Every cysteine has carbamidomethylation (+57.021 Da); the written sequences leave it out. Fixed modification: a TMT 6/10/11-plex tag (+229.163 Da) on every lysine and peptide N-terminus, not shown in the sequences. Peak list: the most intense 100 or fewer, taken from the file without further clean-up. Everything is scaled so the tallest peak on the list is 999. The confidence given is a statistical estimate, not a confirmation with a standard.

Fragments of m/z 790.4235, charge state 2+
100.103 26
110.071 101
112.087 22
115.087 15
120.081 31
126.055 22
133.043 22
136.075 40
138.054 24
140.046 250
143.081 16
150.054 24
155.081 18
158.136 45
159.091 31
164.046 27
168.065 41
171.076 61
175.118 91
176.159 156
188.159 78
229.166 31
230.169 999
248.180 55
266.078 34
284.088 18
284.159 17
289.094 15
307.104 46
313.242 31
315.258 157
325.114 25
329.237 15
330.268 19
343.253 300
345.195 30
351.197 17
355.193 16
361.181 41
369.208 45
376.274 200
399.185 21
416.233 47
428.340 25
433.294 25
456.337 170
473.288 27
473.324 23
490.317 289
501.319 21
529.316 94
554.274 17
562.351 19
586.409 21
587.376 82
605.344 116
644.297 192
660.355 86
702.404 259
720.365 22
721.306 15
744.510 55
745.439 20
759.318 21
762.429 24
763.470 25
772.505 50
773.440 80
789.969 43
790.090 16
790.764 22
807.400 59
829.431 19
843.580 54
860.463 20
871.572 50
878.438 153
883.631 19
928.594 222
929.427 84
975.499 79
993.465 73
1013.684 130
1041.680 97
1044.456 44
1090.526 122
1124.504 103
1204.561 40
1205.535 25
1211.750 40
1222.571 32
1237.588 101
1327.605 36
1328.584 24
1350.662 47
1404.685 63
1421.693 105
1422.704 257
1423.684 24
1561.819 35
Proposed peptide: LLMDASDDNK 99%
PTMs: only the fixed ones
Chemical formula: C61[13C]8H116N14[15N]2O23S
Calculated mass: 1578.8329 Da
Bonds covered: 9 of 9
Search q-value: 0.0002
Protein match: Uncharacterized protein (NEMVEDRAFT_v1g246748, A7SQE6)
Location: 1091-1100
Taxon: Nematostella vectensis
Measured neutral mass: 1578.832 Da
Residues whose order the peaks leave open: none
Identified fragments:
tag ion	230.169
a1	315.258
b1	343.253
y1	376.274
a2	428.340
b2	456.337
y2-NH3	473.288
y2	490.317
b3	587.376
y3	605.344
b4	702.404
y4	720.365
b5	773.440
y5	807.400
b6	860.463
y6	878.438
b7	975.499
y7	993.465
b8	1090.526
y8	1124.504
b9	1204.561
y9	1237.588

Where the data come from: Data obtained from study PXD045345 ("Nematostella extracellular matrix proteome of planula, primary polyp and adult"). Species sampled: Nematostella vectensis. Experimental condition: material: decellularized mesoglea (extracellular matrix). The proteins had been digested by trypsin. Mass spectrometer used: Q Exactive.